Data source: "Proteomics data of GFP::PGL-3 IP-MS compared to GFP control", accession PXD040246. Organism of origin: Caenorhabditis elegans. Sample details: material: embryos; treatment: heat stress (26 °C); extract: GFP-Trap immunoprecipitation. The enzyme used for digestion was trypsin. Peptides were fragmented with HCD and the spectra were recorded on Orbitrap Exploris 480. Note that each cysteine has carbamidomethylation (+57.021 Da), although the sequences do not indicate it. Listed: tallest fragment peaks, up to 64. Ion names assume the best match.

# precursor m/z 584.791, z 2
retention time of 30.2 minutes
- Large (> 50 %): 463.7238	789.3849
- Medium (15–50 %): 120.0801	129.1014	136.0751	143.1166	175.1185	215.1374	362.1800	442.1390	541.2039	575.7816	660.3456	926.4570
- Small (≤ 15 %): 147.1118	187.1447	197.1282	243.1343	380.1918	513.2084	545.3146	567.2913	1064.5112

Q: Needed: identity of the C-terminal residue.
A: Arginine [R].

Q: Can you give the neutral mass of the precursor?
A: 1167.567 Da, which is the difference m/z − 1.00728 multiplied by 2.

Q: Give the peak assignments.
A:
y1: 175.1185
y4: 545.3146
y5: 660.3456
y6: 789.3849
y7: 926.4570
y7++: 463.7238
b2: 243.1343
b3: 380.1918
b3-H2O: 362.1800
a2: 215.1374
prec-H2O++: 575.7816

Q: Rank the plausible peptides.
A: ELHEDLWAR (0.99)